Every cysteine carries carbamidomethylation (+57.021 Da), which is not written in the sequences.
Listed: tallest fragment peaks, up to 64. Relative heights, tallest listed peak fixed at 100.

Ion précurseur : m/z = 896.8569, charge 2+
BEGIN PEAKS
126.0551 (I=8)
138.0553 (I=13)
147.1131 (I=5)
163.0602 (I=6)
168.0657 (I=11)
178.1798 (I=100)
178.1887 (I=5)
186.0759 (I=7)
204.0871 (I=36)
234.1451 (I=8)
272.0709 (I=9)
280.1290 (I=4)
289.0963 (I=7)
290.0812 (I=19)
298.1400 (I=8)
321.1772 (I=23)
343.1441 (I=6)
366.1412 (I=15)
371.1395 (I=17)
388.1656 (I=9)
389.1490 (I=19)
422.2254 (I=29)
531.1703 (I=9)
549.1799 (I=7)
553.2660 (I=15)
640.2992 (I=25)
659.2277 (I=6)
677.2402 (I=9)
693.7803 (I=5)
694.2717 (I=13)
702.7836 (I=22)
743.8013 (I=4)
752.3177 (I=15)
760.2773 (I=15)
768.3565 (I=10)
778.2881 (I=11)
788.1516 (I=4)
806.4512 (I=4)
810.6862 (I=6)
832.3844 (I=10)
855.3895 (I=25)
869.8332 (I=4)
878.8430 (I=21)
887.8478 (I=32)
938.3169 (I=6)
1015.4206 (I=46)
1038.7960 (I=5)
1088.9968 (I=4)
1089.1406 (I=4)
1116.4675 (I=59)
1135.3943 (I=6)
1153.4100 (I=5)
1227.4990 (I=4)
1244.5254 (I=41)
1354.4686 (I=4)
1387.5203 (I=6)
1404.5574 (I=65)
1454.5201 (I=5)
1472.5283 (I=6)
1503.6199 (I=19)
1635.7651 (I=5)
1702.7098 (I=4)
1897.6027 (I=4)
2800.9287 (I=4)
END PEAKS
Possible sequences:
  ECVCQTCSQSMTSSK (99%)
Mods: only the fixed ones; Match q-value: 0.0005; Source protein: Actin-binding LIM protein 3 (Ablim3, Q69ZX8); Position in protein: 127-141; Species: Mus musculus
Matched peaks: {"147.1131": "y1+", "234.1451": "y2+", "272.0709": "b2-H2O+", "289.0963": "int. CQ", "290.0812": "b2+", "321.1772": "y3+", "371.1395": "b3-H2O+", "388.1656": "int. VCQ", "389.1490": "b3+", "422.2254": "y4+", "531.1703": "b4-H2O+", "549.1799": "b4+", "553.2660": "y5+", "640.2992": "y6+", "659.2277": "b5-H2O+", "677.2402": "b5+", "693.7803": "y12-H2O++", "694.2717": "y12-NH3++", "702.7836": "y12++", "743.8013": "y13-NH3++", "752.3177": "y13++", "760.2773": "b6-H2O+", "768.3565": "y7+", "778.2881": "b6+", "855.3895": "y8+", "887.8478": "precursor-H2O++", "938.3169": "b7+", "1015.4206": "y9+", "1116.4675": "y10+", "1135.3943": "b9-H2O+", "1153.4100": "b9+", "1227.4990": "y11-NH3+", "1244.5254": "y11+", "1387.5203": "y12-NH3+", "1404.5574": "y12+", "1454.5201": "b12-H2O+", "1472.5283": "b12+", "1503.6199": "y13+"}

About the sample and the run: Sample conditions: organism: Mus musculus; material: brain; treatment: fucosidase. Peptides were generated by digestion with trypsin. Which instrument and fragmentation? Orbitrap Fusion Lumos and HCD.